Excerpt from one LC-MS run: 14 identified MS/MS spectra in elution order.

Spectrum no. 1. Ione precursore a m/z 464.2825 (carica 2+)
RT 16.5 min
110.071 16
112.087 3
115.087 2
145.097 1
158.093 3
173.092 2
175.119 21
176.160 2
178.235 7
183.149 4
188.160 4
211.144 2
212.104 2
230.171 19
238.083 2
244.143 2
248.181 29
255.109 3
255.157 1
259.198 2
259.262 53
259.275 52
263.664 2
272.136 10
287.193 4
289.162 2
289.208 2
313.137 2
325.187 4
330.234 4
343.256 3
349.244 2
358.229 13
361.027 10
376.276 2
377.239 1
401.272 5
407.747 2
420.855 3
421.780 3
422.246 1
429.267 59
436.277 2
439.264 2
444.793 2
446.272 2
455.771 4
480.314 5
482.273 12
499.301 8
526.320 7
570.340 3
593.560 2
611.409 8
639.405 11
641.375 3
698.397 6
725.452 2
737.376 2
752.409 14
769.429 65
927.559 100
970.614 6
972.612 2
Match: (tmt)-GAAPINR (99%)
Precursor error: +0.4 ppm
Protein's organism: Bacillus subtilis
Explained peaks:
y1 +R: 175.119
y2 +N: 289.162
y4 +PI: 499.301
y5 +A: 570.340
y6 +A: 641.375
b1 +(tmt)-G: 287.193
b2 +A: 358.229
b3 +A: 429.267
b4 +P: 526.320
b5 +I: 639.405
y1-NH3: 158.093
y2-NH3: 272.136
y4-NH3: 482.273
a1: 259.198
a2: 330.234
a3: 401.272
a5: 611.409
precursor-NH3++: 455.771
precursor: 927.559
int(PIN): 325.187
Imm-R-NH3: 112.087
intact tag: 230.171

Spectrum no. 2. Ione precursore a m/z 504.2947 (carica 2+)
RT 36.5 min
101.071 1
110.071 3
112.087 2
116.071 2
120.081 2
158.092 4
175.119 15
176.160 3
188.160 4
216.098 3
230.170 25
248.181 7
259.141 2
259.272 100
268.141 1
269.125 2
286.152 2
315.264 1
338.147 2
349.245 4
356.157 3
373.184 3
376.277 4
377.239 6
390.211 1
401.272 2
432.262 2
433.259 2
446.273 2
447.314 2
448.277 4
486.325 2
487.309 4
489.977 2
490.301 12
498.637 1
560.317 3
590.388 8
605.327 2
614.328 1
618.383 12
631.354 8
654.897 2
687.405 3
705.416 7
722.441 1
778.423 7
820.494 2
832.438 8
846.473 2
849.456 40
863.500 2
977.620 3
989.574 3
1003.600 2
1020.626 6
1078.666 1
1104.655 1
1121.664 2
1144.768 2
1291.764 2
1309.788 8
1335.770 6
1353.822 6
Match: (tmt)-FAGISQR (90%) or (tmt)-FAGLSQR (5%)
Precursor error: -1.4 ppm
Explained peaks for the leading candidate:
y1 +R: 175.119
y3 +SQ: 390.211
y5 +GI: 560.317
y6 +A: 631.354
b1 +(tmt)-F: 377.239
b2 +A: 448.277
b4 +GI: 618.383
b5 +S: 705.416
y1-NH3: 158.092
y2-NH3: 286.152
y3-NH3: 373.184
y6-NH3: 614.328
b5-H2O: 687.405
a1: 349.245
a4: 590.388
Imm-Q: 101.071
Imm-R-NH3: 112.087
Imm-F: 120.081
intact tag: 230.170

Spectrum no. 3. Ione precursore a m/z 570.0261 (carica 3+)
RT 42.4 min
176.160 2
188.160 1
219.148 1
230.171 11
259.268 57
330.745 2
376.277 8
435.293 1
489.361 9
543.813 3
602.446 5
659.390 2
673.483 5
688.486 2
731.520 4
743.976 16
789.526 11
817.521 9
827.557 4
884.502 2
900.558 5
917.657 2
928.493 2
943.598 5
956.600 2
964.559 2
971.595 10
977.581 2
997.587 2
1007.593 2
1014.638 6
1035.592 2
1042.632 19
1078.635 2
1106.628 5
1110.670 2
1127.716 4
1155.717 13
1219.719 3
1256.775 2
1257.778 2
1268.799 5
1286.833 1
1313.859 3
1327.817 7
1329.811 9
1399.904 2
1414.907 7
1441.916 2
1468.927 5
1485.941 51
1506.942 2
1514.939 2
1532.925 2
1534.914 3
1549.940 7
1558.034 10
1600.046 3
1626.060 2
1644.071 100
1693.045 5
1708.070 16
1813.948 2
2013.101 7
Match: (tmt)-TK(tmt)EM(ox)AAILK(tmt) (90%)
Precursor error: -0.5 ppm
Protein's organism: Bacillus subtilis
Explained peaks:
y1 +K(tmt): 376.277
y2 +L: 489.361
y3 +I: 602.446
y4 +A: 673.483
b3 +(tmt)-TK(tmt)E: 817.521
b4 +M(ox): 964.559
b5 +A: 1035.592
b6 +A: 1106.628
b7 +I: 1219.719
y6-CH4SO: 827.557
y7-CH4SO: 956.600
y8-CH4SO: 1313.859
b4-CH4SO: 900.558
b5-CH4SO: 971.595
b6-CH4SO: 1042.632
b7-CH4SO: 1155.717
b8-CH4SO: 1268.799
a3: 789.526
a5: 1007.593
a6: 1078.635
precursor: 1708.070
intact tag: 230.171

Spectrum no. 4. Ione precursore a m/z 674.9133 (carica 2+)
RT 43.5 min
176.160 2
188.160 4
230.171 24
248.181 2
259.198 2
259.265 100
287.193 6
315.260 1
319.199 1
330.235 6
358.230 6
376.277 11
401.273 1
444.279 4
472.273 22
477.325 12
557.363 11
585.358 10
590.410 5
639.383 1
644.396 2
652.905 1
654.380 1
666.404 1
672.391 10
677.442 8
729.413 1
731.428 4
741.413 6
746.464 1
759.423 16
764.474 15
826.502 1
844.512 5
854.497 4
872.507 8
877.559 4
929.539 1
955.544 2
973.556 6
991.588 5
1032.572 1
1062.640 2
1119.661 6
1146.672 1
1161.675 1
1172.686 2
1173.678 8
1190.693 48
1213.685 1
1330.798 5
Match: (tmt)-GANISSITK(tmt) (99%)
Precursor error: -0.5 ppm
Explained peaks:
y1 +K(tmt): 376.277
y2 +T: 477.325
y3 +I: 590.410
y4 +S: 677.442
y5 +S: 764.474
y6 +I: 877.559
y8 +AN: 1062.640
b1 +(tmt)-G: 287.193
b2 +A: 358.230
b3 +N: 472.273
b4 +I: 585.358
b5 +S: 672.391
b6 +S: 759.423
b7 +I: 872.507
b8 +T: 973.556
y5-H2O: 746.464
b5-H2O: 654.380
b6-H2O: 741.413
b7-H2O: 854.497
b8-H2O: 955.544
a1: 259.198
a2: 330.235
a3: 444.279
a4: 557.363
a5: 644.396
a6: 731.428
a7: 844.512
precursor-NH3++: 666.404
intact tag: 230.171

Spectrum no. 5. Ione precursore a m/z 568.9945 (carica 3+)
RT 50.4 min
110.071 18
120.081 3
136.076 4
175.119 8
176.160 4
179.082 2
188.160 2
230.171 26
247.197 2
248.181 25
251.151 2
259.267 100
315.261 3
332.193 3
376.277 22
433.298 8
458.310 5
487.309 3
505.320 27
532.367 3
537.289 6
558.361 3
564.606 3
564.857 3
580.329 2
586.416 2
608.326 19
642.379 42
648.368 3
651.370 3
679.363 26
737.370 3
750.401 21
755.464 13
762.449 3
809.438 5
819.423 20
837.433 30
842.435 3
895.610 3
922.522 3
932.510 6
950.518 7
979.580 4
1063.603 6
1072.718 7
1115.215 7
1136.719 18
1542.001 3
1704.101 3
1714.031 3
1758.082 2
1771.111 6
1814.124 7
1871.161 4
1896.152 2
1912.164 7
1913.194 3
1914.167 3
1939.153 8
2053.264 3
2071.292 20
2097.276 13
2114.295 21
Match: (tmt)-SGYAAASILHEK(tmt) (99%)
Precursor error: +0.3 ppm
Protein's organism: Bacillus subtilis
Explained peaks:
y1 +K(tmt): 376.277
y2 +E: 505.320
y3 +H: 642.379
y4 +L: 755.464
b3 +(tmt)-SGY: 537.289
b4 +A: 608.326
b5 +A: 679.363
b6 +A: 750.401
b7 +S: 837.433
b8 +I: 950.518
b9 +L: 1063.603
y2-H2O: 487.309
b7-H2O: 819.423
b8-H2O: 932.510
a4: 580.329
a5: 651.370
a7: 809.438
a8: 922.522
int(LH): 251.151
Imm-H: 110.071
Imm-Y: 136.076
intact tag: 230.171

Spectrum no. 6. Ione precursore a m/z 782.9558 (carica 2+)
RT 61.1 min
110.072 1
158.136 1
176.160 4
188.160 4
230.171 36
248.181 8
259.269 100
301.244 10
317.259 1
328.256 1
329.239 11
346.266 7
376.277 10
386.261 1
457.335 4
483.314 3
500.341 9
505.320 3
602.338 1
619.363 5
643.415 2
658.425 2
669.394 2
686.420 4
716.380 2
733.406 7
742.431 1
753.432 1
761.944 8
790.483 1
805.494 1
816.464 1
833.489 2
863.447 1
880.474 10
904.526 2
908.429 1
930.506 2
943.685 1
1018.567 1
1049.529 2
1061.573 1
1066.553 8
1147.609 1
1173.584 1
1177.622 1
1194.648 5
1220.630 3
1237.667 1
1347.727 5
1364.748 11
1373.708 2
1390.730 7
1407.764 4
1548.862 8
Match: (tmt)-VGLENFNSVK(tmt) (90%)
Precursor error: -3.6 ppm
Protein's organism: Bacillus subtilis
Explained peaks:
y1 +K(tmt): 376.277
b1 +(tmt)-V: 329.239
b2 +G: 386.261
b5 +LEN: 742.431
y2-H2O: 457.335
a1: 301.244
intact tag: 230.171

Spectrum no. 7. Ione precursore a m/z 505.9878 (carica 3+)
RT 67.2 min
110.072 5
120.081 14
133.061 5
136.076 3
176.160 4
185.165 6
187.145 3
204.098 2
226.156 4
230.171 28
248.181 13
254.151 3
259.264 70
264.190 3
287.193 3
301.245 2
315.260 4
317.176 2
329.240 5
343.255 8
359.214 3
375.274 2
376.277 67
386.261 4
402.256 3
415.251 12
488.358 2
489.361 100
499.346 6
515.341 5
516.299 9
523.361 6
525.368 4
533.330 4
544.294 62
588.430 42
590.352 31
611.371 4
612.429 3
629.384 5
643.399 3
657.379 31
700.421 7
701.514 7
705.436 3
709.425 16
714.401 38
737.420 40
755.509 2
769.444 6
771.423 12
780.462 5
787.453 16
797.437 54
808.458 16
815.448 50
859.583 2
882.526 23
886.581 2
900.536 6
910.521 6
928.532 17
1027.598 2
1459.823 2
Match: (tmt)-GQELGTLVLK(tmt) (99%)
Precursor error: -1.5 ppm
Protein's organism: Bacillus subtilis
Explained peaks:
y1 +K(tmt): 376.277
y2 +L: 489.361
y3 +V: 588.430
y4 +L: 701.514
y6 +GT: 859.583
b1 +(tmt)-G: 287.193
b2 +Q: 415.251
b3 +E: 544.294
b4 +L: 657.379
b5 +G: 714.401
b6 +T: 815.448
b7 +L: 928.532
b8 +V: 1027.598
b6-H2O: 797.437
b7-H2O: 910.521
a3: 516.299
a4: 629.384
a6: 787.453
intact tag: 230.171
Another precursor seems to contribute: (tmt)-ATLQGLSELK(tmt), 3+, precursor 506.65. Ions: b2 402.256, b3 515.341, b4 643.399, b5 700.421, y4 705.436, b7 900.536

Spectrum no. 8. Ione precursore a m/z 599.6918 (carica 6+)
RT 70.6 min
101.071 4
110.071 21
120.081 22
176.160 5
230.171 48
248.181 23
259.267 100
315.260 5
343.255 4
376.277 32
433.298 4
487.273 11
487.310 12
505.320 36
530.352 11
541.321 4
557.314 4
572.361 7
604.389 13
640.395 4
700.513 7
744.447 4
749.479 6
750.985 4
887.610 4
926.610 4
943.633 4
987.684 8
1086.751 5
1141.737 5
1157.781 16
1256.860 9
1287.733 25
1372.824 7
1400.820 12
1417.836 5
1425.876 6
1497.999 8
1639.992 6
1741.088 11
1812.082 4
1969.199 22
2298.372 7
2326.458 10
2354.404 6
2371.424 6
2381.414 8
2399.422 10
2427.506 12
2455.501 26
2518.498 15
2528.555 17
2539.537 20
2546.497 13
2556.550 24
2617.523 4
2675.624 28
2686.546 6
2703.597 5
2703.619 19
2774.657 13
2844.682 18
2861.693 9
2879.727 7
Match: (tmt)-IK(tmt)PETLK(tmt)ENLDK(tmt)ETFASQVEK(tmt) (99%)
Precursor error: -0.8 ppm
Protein's organism: Bacillus subtilis
Explained peaks:
y1 +K(tmt): 376.277
y2 +E: 505.320
y3 +V: 604.389
b1 +(tmt)-I: 343.255
b2 +K(tmt): 700.513
b4 +PE: 926.610
b7 +TLK(tmt): 1497.999
b9 +EN: 1741.088
b11 +LD: 1969.199
b12 +K(tmt): 2326.458
b13 +E: 2455.501
b14 +T: 2556.550
b15 +F: 2703.619
b16 +A: 2774.657
b17 +S: 2861.693
y2-H2O: 487.310
b14-NH3: 2539.537
b17-NH3: 2844.682
a1: 315.260
a13: 2427.506
a14: 2528.555
a15: 2675.624
Imm-Q: 101.071
Imm-F: 120.081
intact tag: 230.171

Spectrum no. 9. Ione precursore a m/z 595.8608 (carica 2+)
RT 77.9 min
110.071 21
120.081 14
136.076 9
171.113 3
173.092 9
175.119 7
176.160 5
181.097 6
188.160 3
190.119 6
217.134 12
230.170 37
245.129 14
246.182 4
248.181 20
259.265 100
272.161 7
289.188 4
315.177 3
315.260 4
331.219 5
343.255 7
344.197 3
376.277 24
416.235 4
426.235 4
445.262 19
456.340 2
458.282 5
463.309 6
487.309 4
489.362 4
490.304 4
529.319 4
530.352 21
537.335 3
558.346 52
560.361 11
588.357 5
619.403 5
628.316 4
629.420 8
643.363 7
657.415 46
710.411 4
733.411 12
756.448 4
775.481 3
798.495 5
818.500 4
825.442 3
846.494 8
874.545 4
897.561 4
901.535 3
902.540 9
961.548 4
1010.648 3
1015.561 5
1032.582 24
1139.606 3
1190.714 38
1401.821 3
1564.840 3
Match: (tmt)-GEIFGLLGR (90%)
Precursor error: +4.1 ppm
Protein's organism: Bacillus subtilis
Explained peaks:
y1 +R: 175.119
y7: 775.481
b2 +(tmt)-GE: 416.235
b3 +I: 529.319
b5 +FG: 733.411
b6 +L: 846.494
a6: 818.500
precursor: 1190.714
Imm-F: 120.081
intact tag: 230.170

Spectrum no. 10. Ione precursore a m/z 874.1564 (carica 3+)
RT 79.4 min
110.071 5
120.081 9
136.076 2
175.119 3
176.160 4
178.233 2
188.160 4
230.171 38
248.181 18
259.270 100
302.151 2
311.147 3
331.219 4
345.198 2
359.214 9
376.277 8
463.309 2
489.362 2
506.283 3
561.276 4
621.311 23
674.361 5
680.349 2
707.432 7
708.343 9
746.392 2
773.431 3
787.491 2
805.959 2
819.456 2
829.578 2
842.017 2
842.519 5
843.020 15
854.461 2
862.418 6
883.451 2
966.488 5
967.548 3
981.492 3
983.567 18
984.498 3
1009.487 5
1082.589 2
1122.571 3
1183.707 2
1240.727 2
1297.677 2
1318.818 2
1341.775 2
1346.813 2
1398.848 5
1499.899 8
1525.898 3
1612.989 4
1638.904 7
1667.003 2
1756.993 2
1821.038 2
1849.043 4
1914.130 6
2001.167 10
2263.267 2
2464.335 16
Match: (tmt)-EFDSPGFITGK(tmt)PLVLGGSQGR (99%)
Precursor error: +1.8 ppm
Protein's organism: Bacillus subtilis
Explained peaks:
y1 +R: 175.119
y6: 561.276
y7 +L: 674.361
y8 +V: 773.431
y10 +PL: 983.567
b1 +(tmt)-E: 359.214
b2 +F: 506.283
b3 +D: 621.311
b4 +S: 708.343
b6 +PG: 862.418
b7 +F: 1009.487
b8 +I: 1122.571
b11++ +TGK(tmt): 819.456
a1: 331.219
a4: 680.349
a7: 981.492
int(PGF): 302.151
Imm-F: 120.081
intact tag: 230.171

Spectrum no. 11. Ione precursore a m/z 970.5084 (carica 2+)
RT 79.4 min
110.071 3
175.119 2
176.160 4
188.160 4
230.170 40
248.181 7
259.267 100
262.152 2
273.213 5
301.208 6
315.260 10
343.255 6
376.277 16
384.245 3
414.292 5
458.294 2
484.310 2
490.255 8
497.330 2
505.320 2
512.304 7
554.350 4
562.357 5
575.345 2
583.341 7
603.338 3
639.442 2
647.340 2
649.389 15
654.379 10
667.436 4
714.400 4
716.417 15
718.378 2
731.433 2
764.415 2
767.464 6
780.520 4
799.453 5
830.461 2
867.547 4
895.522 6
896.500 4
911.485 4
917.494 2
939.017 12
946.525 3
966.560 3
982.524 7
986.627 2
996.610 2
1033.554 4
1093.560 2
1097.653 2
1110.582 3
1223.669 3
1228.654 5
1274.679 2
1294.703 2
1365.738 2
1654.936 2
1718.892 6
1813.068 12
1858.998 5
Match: (tmt)-MEILNSM(ox)LATLSESR (90%)
Precursor error: +3.4 ppm
Protein's organism: Bacillus subtilis
Explained peaks:
y1 +R: 175.119
y2 +S: 262.152
b2 +(tmt)-ME: 490.255
b3 +I: 603.338
b4 +L: 716.417
b5 +N: 830.461
b6 +S: 917.494
a3: 575.345
intact tag: 230.170
Another precursor seems to contribute: (tmt)-AM(ox)QAALQAFDSWK(tmt), 2+, precursor 971.02. Ions: y1 376.277, y2 562.357, b4 647.340, y3 649.389, b5 718.378, y4 764.415, y5 911.485, y6 982.524, y7 1110.582, y8 1223.669, y9 1294.703, y10 1365.738

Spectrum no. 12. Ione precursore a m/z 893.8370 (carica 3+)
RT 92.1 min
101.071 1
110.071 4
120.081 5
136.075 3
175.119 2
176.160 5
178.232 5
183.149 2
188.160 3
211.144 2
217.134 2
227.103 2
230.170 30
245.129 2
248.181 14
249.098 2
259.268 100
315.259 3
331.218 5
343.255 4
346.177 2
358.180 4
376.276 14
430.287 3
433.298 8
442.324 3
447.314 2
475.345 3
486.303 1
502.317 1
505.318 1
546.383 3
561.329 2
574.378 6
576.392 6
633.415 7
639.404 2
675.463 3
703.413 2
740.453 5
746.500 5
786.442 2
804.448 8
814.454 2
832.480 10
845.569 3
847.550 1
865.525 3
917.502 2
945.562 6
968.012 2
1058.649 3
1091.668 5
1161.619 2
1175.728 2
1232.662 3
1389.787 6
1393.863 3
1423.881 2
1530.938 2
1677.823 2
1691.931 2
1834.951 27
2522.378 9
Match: (tmt)-TVMNELK(tmt)DC(cam)GLDVISIGK(tmt) (99%)
Precursor error: -2.4 ppm
Protein's organism: Bacillus subtilis
Explained peaks:
y1 +K(tmt): 376.276
y2 +G: 433.298
y3 +I: 546.383
y4 +S: 633.415
y5 +I: 746.500
y6 +V: 845.569
b1 +(tmt)-T: 331.218
b2 +V: 430.287
b3 +M: 561.329
b6 +NEL: 917.502
b8 +K(tmt)D: 1389.787
b12: 1834.951
intact tag: 230.170

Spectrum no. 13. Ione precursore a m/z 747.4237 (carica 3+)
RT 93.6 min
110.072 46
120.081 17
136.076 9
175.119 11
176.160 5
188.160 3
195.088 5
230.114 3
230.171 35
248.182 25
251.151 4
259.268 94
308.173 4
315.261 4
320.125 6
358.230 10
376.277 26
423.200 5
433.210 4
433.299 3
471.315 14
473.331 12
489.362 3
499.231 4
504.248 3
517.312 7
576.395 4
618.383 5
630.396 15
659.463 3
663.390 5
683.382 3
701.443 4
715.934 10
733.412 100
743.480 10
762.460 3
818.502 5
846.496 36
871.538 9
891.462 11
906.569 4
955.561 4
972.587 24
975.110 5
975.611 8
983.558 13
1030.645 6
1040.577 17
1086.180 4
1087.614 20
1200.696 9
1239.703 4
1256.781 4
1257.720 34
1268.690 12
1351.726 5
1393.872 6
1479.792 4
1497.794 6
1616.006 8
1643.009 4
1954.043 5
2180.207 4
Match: (tmt)-QIFDIHGLDTQIIAASIR (99%)
Precursor error: -1.6 ppm
Protein's organism: Bacillus subtilis
Explained peaks:
y1 +R: 175.119
y5: 517.312
y6 +I: 630.396
y7 +I: 743.480
y8 +Q: 871.538
y9 +T: 972.587
y10 +D: 1087.614
y11 +L: 1200.696
y12 +G: 1257.720
b1 +(tmt)-Q: 358.230
b2 +I: 471.315
b3 +F: 618.383
b4 +D: 733.412
b5 +I: 846.496
b6 +H: 983.558
b7 +G: 1040.577
b9 +LD: 1268.690
b11 +TQ: 1497.794
y9-NH3: 955.561
y12-H2O: 1239.703
b10-H2O: 1351.726
b11-H2O: 1479.792
a5: 818.502
int(HG): 195.088
int(TQ): 230.114
int(IH): 251.151
int(IHG): 308.173
int(DIHG): 423.200
Imm-H: 110.072
Imm-F: 120.081
intact tag: 230.171

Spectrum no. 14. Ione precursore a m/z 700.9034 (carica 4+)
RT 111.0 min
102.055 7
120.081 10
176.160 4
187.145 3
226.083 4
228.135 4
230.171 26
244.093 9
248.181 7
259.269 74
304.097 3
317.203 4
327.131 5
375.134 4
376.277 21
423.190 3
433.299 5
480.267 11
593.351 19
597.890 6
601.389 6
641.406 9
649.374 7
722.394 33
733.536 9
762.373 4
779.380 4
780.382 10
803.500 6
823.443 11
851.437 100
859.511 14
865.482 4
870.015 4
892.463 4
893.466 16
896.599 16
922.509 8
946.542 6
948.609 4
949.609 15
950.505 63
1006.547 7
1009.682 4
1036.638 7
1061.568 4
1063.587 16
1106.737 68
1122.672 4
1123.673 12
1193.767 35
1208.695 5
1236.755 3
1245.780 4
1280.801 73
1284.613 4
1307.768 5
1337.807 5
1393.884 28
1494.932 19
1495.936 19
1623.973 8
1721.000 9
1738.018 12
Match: (tmt)-SYLEEVINETLSSPLYK(tmt)K(tmt) (99%)
Precursor error: -1.2 ppm
Protein's organism: Bacillus subtilis
Explained peaks:
y1 +K(tmt): 376.277
y2 +K(tmt): 733.536
y3 +Y: 896.599
y4 +L: 1009.682
y5 +P: 1106.737
y6 +S: 1193.767
y7 +S: 1280.801
y8 +L: 1393.884
y9 +T: 1494.932
y10 +E: 1623.973
y11 +N: 1738.018
b1 +(tmt)-S: 317.203
b2 +Y: 480.267
b3 +L: 593.351
b4 +E: 722.394
b5 +E: 851.437
b6 +V: 950.505
b7 +I: 1063.587
y11-NH3: 1721.000
a5: 823.443
a6: 922.509
int(NE-H2O): 226.083
int(IN): 228.135
int(NE): 244.093
Imm-E: 102.055
intact tag: 230.171
y9 13C: 1495.936

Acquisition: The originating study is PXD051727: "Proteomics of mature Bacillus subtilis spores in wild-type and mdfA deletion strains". Sample: Bacillus subtilis PY79. Spores lysed in 8 M urea, reduced with TCEP, alkylated with chloroacetamide, digested with LysC and trypsin, C18 desalted, TMT10plex labelled, high-pH reversed-phase fractionated into 8 fractions; nano-UPLC C18 with Orbitrap Fusion Lumos HCD data-dependent acquisition. Conditions of this sample: strain: PY79; material: mature spores; extract: high pH reversed-phase peptide fraction; fraction: 6. Peptides were generated by digestion with trypsin.